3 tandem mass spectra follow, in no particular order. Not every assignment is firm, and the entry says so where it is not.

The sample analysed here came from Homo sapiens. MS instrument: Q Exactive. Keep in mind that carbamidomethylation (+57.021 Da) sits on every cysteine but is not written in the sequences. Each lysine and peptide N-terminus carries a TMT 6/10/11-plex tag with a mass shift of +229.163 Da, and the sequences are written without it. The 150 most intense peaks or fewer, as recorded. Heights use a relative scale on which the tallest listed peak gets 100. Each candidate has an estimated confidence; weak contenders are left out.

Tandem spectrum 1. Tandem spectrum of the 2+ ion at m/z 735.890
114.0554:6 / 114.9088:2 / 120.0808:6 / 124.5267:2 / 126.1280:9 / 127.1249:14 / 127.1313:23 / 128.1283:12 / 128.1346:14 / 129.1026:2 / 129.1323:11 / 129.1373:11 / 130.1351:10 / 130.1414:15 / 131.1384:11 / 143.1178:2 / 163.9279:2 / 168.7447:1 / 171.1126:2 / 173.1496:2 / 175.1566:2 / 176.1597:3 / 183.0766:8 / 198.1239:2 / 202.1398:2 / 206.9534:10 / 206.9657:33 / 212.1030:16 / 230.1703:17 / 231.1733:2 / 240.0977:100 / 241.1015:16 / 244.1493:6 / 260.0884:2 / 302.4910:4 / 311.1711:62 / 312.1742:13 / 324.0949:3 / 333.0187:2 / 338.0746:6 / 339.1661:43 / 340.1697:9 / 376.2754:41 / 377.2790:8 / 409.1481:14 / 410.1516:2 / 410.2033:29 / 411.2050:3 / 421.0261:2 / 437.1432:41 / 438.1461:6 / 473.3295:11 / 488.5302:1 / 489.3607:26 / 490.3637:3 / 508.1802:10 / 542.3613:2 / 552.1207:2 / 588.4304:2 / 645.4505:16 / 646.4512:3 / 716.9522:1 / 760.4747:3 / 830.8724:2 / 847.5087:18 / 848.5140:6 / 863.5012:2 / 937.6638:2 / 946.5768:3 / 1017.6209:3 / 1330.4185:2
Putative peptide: no reliable match
Measured neutral mass: 1469.765 Da

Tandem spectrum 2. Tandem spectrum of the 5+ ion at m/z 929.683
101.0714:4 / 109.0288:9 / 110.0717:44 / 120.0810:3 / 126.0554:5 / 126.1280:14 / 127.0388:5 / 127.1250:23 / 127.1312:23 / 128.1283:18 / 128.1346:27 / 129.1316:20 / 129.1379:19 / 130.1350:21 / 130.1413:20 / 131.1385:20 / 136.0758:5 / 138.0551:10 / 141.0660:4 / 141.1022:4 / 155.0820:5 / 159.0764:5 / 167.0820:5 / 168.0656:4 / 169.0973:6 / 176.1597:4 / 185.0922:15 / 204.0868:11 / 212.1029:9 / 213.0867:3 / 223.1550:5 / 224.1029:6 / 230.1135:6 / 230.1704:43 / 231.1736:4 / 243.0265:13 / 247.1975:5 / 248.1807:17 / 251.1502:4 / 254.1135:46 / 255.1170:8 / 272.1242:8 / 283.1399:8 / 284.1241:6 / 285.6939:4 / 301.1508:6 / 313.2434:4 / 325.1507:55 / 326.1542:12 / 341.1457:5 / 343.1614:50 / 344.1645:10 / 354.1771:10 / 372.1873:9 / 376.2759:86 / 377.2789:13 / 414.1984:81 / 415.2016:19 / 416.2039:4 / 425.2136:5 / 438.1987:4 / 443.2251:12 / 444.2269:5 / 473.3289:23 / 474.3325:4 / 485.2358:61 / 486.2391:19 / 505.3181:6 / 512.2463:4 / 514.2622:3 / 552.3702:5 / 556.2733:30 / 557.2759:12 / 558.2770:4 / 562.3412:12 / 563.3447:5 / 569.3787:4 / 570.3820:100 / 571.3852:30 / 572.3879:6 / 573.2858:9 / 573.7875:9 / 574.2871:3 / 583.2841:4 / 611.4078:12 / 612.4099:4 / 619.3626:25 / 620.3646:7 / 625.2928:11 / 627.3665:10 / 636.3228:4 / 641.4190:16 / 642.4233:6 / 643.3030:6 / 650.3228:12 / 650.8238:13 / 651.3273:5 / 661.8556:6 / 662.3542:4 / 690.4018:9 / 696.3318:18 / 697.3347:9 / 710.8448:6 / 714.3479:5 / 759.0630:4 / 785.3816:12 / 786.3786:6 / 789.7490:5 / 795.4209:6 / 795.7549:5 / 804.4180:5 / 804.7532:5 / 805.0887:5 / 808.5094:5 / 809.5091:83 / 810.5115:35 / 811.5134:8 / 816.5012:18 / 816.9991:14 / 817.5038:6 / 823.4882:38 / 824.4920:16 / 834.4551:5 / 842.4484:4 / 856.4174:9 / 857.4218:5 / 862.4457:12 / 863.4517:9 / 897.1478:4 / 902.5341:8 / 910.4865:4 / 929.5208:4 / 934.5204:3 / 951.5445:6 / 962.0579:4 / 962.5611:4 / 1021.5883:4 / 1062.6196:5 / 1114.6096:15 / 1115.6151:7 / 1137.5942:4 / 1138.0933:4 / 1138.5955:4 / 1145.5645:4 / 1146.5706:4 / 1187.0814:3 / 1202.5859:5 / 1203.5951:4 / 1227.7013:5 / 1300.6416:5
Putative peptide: unknown
Measured neutral mass: 4643.379 Da

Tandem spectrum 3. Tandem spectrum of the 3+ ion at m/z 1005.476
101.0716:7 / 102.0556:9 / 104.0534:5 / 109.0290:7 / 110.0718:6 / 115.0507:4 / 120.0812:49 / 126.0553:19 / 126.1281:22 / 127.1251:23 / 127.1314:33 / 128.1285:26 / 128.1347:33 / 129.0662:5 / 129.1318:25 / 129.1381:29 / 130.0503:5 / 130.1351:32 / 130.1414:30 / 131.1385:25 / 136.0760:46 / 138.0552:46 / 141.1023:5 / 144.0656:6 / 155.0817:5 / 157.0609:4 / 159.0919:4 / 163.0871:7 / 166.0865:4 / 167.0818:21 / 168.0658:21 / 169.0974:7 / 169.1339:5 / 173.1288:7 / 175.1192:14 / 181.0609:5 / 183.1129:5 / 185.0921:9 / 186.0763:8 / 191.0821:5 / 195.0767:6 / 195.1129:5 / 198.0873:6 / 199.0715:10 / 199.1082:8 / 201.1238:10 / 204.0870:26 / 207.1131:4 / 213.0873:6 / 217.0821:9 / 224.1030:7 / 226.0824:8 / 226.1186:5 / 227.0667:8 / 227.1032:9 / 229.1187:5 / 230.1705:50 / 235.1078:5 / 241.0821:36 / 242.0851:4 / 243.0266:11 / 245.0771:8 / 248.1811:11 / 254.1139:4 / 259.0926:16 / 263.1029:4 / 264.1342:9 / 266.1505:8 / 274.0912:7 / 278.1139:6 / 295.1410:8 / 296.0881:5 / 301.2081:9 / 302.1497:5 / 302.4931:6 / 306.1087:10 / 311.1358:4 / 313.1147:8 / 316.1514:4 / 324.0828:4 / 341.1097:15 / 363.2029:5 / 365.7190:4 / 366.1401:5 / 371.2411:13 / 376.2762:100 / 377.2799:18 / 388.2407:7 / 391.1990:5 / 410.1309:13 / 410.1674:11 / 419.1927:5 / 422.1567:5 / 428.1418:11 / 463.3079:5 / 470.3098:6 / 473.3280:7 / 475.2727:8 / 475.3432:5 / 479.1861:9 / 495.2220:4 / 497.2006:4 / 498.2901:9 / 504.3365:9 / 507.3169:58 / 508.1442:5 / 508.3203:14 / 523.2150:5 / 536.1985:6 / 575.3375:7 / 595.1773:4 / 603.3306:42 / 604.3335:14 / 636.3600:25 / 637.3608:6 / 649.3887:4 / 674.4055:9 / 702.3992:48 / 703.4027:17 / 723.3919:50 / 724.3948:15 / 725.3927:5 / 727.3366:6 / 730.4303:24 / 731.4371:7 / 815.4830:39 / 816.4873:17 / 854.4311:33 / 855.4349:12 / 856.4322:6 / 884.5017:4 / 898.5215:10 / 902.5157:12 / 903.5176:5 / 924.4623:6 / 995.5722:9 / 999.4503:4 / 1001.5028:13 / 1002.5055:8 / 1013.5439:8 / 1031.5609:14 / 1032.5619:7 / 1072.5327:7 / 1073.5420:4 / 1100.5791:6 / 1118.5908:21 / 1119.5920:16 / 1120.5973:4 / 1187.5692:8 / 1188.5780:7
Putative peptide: no confident match
Measured neutral mass: 3013.406 Da